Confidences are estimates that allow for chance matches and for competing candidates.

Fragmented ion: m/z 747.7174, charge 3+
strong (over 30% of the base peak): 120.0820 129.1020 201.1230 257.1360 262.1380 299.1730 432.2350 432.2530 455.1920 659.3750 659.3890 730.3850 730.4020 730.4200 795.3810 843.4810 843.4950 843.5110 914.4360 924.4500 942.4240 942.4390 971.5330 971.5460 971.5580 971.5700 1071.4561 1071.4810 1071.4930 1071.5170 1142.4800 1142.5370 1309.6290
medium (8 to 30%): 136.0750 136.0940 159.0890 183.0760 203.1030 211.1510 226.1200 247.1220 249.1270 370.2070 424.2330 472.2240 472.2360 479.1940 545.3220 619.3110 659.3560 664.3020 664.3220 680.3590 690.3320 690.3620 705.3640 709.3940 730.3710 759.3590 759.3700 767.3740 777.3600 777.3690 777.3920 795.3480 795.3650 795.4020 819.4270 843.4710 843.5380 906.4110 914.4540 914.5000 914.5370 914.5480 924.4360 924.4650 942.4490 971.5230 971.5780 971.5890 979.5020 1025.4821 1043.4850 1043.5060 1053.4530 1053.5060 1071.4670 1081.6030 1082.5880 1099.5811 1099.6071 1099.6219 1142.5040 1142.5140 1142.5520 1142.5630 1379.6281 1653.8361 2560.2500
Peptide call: EFGRFASFEAQGALANIAVDK (confidence 0.99)
PTMs: none | Formula: C101H153N27O31 | Monoisotopic mass: 2240.1226 Da | Backbone bonds with an ion: 12 of 20 | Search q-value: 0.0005 | Protein's organism: Homo sapiens | Precursor neutral mass: 2240.130 Da | Order not shown by the fragments: E1-S7, A18-V19, D20-K21
Fragment ions: immonium F 120.0820, y1-H2O+ 129.1020, a2+ 249.1270, y2+ 262.1380, int. LAN 299.1730, int. QGAL 370.2070, int. GRFA 432.2350, y4+ 432.2530, b4-H2O+ 472.2360, y5+ 545.3220, b5-H2O+ 619.3110, y6+ 659.3750, b12++ 664.3020, b6-H2O+ 690.3320, y7+ 730.4020, b7-H2O+ 777.3690, b7+ 795.3810, y8+ 843.4950, a8+ 914.4540, y9+ 914.5370, b8-H2O+ 924.4360, b8+ 942.4490, y10+ 971.5580, b9+ 1071.4930, y11-H2O+ 1081.6030, y11-NH3+ 1082.5880, y11+ 1099.6071, b10+ 1142.5370

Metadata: The sample comes from Homo sapiens. Recorded for this sample: run type: fraction series; strain: IHW09090; material: HLA-homozygous B lymphoblastoid cells; medium: RPMI with 15% fetal bovine serum and sodium pyruvate; extract: HLA-DQ-bound peptides (SPVL3 antibody affinity eluate); fraction: RP-HPLC fraction 24. Digestion protocol: none (no protease). The data come from TripleTOF 5600.